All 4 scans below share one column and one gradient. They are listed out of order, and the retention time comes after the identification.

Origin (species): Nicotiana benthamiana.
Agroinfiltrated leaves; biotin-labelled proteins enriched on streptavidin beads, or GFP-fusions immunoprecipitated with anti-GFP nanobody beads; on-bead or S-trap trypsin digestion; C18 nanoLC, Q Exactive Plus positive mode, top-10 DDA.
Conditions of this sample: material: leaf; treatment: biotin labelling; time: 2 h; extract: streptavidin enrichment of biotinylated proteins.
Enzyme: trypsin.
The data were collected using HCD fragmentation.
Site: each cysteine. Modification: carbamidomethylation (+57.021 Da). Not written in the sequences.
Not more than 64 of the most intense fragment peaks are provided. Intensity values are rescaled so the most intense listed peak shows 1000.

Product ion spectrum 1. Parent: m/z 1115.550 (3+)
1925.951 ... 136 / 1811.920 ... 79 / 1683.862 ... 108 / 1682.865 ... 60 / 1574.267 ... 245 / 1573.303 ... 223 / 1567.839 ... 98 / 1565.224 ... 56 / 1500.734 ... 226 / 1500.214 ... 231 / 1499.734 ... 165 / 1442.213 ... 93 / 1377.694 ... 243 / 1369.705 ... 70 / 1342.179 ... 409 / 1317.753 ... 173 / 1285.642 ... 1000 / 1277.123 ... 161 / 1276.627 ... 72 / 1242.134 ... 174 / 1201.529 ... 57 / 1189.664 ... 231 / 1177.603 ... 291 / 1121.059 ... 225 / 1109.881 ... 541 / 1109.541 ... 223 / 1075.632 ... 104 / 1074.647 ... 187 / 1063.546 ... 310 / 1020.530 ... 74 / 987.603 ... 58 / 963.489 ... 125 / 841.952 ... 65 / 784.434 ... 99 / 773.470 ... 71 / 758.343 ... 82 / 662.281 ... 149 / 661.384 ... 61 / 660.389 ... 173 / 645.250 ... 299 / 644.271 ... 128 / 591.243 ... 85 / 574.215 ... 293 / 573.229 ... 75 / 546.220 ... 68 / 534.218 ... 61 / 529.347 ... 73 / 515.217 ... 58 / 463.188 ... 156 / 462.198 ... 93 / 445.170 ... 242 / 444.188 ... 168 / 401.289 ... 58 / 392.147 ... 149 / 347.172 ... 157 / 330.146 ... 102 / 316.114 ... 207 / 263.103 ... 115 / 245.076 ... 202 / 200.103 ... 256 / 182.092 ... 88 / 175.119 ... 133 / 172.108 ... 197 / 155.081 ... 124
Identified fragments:
y1 +R: 175.119
y3 +LL: 401.289
y4 +Q: 529.347
y5 +M: 660.389
y6 +I: 773.470
y8 +TL: 987.603
y9 +S: 1074.647
y10 +D: 1189.664
y11 +K: 1317.753
y13 +SY: 1567.839
y13(2+): 784.434
y14 +D: 1682.865
y14(2+): 841.952
y15 +E: 1811.920
y16 +N: 1925.951
y16(2+): 963.489
y18(2+) +SL: 1063.546
y19(2+) +D: 1121.059
y20(2+) +L: 1177.603
y21(2+) +E: 1242.134
y22(2+) +S: 1285.642
y23(2+) +I: 1342.179
y24(2+) +A: 1377.694
y25(2+) +E: 1442.213
y26(2+) +D: 1499.734
b2 +QA: 200.103
b3 +F: 347.172
b4 +D: 462.198
b5 +E: 591.243
b6 +A: 662.281
y22-H2O(2+): 1276.627
y22-NH3(2+): 1277.123
b2-H2O: 182.092
b3-NH3: 330.146
b4-H2O: 444.188
b4-NH3: 445.170
b5-H2O: 573.229
b5-NH3: 574.215
b6-H2O: 644.271
b6-NH3: 645.250
b7-NH3: 758.343
b11-H2O: 1201.529
a2: 172.108
precursor-H2O(3+): 1109.541
precursor-NH3(3+): 1109.881
internal DE: 245.076
internal FD: 263.103
internal DEA: 316.114
internal FDE: 392.147
y14+i: 1683.862
Top candidate: QAFDEAISELDSLNEDSYKDSTLIMQLLR
Match probability: 99%
Not ruled out: none in contention
Recorded at 62.0 min

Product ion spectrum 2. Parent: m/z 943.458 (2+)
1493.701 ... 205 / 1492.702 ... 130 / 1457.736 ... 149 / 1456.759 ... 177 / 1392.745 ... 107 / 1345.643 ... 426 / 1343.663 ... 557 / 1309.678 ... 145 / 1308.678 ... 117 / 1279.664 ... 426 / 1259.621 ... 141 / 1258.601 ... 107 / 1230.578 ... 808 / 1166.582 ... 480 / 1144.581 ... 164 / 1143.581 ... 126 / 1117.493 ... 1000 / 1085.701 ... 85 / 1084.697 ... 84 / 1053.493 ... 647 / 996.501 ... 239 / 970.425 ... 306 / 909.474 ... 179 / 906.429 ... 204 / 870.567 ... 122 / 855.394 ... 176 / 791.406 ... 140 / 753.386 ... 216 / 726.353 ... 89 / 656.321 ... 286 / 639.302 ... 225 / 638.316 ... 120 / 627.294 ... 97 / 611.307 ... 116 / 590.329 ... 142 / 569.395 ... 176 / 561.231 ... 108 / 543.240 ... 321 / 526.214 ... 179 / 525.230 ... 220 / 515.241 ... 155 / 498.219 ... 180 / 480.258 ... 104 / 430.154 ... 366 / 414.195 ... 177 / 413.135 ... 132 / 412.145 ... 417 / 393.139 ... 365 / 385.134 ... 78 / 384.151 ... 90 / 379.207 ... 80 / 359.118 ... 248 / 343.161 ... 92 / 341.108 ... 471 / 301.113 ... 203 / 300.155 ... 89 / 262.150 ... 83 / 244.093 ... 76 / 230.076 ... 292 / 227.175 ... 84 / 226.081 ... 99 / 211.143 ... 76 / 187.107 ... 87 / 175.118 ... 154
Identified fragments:
y1 +R: 175.118
y3 +GF: 379.207
y4 +T: 480.258
y5 +M[+15.9949]: 627.294
y6 +V: 726.353
y7 +E: 855.394
y8 +D: 970.425
y9 +F: 1117.493
y10 +I: 1230.578
y11 +L: 1343.663
y12 +L: 1456.759
b2 +EN: 244.093
b3 +D: 359.118
b4 +A: 430.154
b5 +L: 543.240
b6 +L: 656.321
b11: 1259.621
y7-CH4SO: 791.406
y8-CH4SO: 906.429
y9-CH4SO: 1053.493
y10-CH4SO: 1166.582
y11-CH4SO: 1279.664
y12-CH4SO: 1392.745
b2-H2O: 226.081
b3-H2O: 341.108
b4-H2O: 412.145
b4-NH3: 413.135
b5-H2O: 525.230
b5-NH3: 526.214
b6-H2O: 638.316
b6-NH3: 639.302
a5: 515.241
internal LL: 227.175
internal ND: 230.076
internal DAL: 300.155
internal NDA: 301.113
internal NDAL: 414.195
Top candidate: ENDALLIFDEVM[+15.9949]TGFR
Match probability: 99%
Not ruled out: none in contention
Recorded at 53.3 min

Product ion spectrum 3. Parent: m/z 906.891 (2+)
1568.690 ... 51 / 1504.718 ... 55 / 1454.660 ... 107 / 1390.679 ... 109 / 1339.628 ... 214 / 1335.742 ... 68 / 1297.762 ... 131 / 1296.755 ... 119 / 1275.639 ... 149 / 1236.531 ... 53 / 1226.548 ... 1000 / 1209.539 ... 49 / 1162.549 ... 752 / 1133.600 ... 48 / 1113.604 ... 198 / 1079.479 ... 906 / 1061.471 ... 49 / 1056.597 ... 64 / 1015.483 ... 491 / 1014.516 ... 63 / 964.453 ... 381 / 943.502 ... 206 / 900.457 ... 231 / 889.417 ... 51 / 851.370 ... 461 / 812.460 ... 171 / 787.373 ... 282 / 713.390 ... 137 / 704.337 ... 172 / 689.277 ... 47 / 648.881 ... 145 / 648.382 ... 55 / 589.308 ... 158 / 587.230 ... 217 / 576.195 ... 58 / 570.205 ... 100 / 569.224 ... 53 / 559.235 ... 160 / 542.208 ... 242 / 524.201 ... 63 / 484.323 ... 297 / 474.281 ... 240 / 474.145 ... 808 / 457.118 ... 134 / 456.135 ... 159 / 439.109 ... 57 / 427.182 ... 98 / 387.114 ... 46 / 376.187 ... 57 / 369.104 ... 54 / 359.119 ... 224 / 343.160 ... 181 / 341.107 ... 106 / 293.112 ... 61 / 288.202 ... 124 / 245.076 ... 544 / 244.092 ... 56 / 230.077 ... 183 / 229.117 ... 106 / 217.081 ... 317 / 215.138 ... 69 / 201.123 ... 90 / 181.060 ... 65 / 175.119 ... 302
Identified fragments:
y1 +R: 175.119
y2 +L: 288.202
y3 +W: 474.281
y4 +D: 589.308
y5 +D: 704.337
y6 +M[+15.9949]: 851.370
y7 +I: 964.453
y8 +D: 1079.479
y9 +F: 1226.548
y10 +L: 1339.628
y11 +D: 1454.660
y12 +N: 1568.690
b2 +DE: 245.076
b3 +N: 359.119
b4 +D: 474.145
b5 +L: 587.230
y6-CH4SO: 787.373
y7-CH4SO: 900.457
y8-CH4SO: 1015.483
y8-H2O: 1061.471
y9-CH4SO: 1162.549
y10-CH4SO: 1275.639
b3-H2O: 341.107
b4-H2O: 456.135
b4-NH3: 457.118
b5-H2O: 569.224
b5-NH3: 570.205
a2: 217.081
a5: 559.235
internal DL-CO: 201.123
internal DL: 229.117
internal ND: 230.077
internal EN: 244.092
internal NDL: 343.160
internal DLF: 376.187
Top candidate: DENDLFDIM[+15.9949]DDWLR
Match probability: 99%
Not ruled out: none in contention
Recorded at 52.2 min

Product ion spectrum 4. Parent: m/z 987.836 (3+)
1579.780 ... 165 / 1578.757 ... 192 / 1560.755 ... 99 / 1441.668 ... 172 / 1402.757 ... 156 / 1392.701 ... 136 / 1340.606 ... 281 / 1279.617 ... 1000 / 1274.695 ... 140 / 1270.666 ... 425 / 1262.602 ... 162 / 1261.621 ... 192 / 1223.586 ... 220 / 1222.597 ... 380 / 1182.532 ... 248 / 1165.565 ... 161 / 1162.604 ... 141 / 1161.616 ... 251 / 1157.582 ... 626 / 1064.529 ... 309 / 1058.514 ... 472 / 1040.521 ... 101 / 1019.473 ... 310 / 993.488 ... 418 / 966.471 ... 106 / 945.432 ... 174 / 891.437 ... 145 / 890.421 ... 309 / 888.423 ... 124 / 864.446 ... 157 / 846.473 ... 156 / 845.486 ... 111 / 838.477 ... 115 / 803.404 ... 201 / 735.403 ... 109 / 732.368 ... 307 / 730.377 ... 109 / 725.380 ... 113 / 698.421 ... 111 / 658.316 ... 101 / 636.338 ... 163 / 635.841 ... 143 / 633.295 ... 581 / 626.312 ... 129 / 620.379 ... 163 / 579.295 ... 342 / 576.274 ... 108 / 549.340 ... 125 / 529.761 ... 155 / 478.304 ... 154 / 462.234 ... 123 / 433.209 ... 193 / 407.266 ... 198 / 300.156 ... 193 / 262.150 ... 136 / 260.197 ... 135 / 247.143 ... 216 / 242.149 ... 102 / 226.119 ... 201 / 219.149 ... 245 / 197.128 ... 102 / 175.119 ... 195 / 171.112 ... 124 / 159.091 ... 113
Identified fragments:
y2 +IK: 260.197
y3 +F: 407.266
y4 +A: 478.304
y5 +A: 549.340
y6 +A: 620.379
y7 +D: 735.403
y8 +E: 864.446
y9 +E: 993.488
y10 +A: 1064.529
y11 +T: 1165.565
y12 +G: 1222.597
y13 +G: 1279.617
y14 +I: 1392.701
y16 +GE: 1578.757
b2 +FV: 247.143
b4 +AD: 433.209
b6 +PQ: 658.316
b9 +TEG: 945.432
b10 +I: 1058.514
b11 +V: 1157.582
b12 +L: 1270.666
y13-NH3: 1262.602
y16-H2O: 1560.755
a2: 219.149
internal VA: 171.112
internal PQ: 226.119
internal EGI: 300.156
internal PQTEGI: 626.312
Top candidate: FVADPQTEGIVLIGEIGGTAEEDAAAFIK
Match probability: 90%
Not ruled out: none in contention
Recorded at 62.8 min